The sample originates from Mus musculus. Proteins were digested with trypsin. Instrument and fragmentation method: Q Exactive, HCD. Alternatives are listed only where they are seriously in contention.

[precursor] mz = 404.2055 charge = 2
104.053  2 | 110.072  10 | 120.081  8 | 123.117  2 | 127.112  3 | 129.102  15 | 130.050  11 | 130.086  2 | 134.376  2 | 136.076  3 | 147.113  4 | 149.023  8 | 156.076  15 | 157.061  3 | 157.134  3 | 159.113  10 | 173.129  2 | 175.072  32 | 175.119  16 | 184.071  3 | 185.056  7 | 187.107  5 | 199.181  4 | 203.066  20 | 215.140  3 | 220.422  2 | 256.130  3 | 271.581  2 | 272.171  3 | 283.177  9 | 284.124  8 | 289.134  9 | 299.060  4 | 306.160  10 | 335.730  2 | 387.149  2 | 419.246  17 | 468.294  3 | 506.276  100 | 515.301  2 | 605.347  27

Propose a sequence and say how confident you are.
DSVSLMR
Certainty: 0.99

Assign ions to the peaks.
104.053 is imm M, 159.113 is int SV-CO, 175.072 is a2, 175.119 is y1, 185.056 is b2-H2O, 187.107 is int SV, 203.066 is b2, 284.124 is b3-H2O, 289.134 is y2-NH3, 306.160 is y2, 419.246 is y3, 506.276 is y4, 605.347 is y5

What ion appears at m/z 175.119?
m/z 175.119 is labelled y1, which refers to the last residue (R), charge 1+.

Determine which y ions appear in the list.
y1, y2, y3, y4 and y5.

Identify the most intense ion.
Ion y4 is the peak at m/z 506.276: the last 4 residues (SLMR), charge 1+.